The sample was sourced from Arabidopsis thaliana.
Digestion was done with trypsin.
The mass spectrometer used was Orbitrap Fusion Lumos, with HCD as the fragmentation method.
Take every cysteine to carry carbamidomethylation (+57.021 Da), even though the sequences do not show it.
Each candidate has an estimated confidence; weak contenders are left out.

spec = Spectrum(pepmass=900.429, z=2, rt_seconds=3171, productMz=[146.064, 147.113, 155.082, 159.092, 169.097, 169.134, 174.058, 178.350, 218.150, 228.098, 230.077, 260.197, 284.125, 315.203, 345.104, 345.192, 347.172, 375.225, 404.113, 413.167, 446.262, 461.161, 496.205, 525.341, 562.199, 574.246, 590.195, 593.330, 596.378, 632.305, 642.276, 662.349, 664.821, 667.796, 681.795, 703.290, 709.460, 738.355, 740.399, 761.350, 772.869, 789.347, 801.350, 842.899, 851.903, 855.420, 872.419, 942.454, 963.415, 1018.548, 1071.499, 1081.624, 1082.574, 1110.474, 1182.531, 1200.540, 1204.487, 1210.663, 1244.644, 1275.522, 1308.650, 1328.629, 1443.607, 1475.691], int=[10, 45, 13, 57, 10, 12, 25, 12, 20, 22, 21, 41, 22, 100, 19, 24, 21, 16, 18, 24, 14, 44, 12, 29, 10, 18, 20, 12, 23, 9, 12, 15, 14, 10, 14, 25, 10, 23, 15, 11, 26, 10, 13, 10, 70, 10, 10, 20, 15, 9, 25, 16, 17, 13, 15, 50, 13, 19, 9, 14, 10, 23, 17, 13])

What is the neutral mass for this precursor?
1798.843 Da, found by subtracting 1.00728 from the m/z and multiplying the difference by 2.

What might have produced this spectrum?
[+42.0106]-MDDWEDEKIAPLPAK, 0.99

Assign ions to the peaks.
147.113 is y_1 +K | 218.150 is y_2 +A | 315.203 is y_3 +P | 525.341 is y_5 +PL | 596.378 is y_6 +A | 709.460 is y_7 +I | 1081.624 is y_10 +DEK | 1210.663 is y_11 +E | 174.058 is b_1 +[+42.0106]-M | 404.113 is b_3 +DD | 590.195 is b_4 +W | 1204.487 is b_9 | 1275.522 is b_10 +A | 146.064 is a_1 | 562.199 is a_4 | 159.092 is imm W

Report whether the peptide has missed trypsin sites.
1; cleavage was missed after K8.

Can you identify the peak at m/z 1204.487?
m/z 1204.487 corresponds to b_9, i.e. the first 9 residues (MDDWEDEKI), charge 1+.

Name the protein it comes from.
Eukaryotic translation initiation factor 3 subunit J (AT9943_LOCUS4741, A0A7G2E0E5), residues 1 to 15; the same sequence is also encoded elsewhere (other genes: 2).

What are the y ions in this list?
y1, y2, y3, y5, y6, y7, y10 and y11.